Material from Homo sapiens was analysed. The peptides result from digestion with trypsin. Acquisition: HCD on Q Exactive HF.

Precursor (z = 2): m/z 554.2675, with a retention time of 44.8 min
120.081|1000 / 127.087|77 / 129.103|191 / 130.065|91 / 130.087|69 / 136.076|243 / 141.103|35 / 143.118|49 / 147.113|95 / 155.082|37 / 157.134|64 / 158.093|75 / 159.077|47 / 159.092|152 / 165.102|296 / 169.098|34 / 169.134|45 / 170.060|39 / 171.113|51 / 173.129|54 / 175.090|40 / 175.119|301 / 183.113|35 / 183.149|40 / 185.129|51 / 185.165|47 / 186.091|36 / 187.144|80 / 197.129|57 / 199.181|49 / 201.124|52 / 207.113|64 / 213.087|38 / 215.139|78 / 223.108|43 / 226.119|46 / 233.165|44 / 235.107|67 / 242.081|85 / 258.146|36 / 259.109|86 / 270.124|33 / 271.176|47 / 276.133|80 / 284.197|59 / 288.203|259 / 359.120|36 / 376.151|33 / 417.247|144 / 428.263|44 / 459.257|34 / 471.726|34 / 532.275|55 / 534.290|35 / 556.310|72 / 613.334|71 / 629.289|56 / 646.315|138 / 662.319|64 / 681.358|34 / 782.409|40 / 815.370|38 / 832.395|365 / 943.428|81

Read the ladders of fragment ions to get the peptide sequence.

Precursor m/z 554.2675 at 2+ works out to 1106.520 Da neutral mass.

y ladder, read from the C-terminal end, beginning with water plus a proton (19.018):
y1 175.119: +156.101 = R
y2 288.203: +113.084 = L/I
y3 417.247: +129.044 = E
y4 532.275: +115.028 = D
y5 646.315: +114.040 = N
y6 832.395: +186.080 = W
Remainder from the last y ion to MH+: 275.13 = a gap consistent with F + Q, or K + M(+15.99)

These steps get as far as [275.13 Da]WNDELR, leaving the gaps open. Mass does not tell L from I, so L stands for either.

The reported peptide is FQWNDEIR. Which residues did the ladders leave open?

FQ weighs 275.127, for the gap of 275.13.
Its calculated mass is 1106.515 Da, and the precursor gives 1106.520.

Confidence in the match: almost certain
Assigned peaks:
120.08 → F immonium
832.40 → y6+
175.12 → y1+
288.20 → y2+
159.09 → W immonium
417.25 → y3+
646.32 → y5+
259.11 → b2-NH3+
943.43 → y7-NH3+
276.13 → b2+
158.09 → y1-NH3+
629.29 → y5-NH3+
532.28 → y4+
271.18 → y2-NH3+
815.37 → y6-NH3+
359.12 → int(NDE)
471.73 → y7-H2O++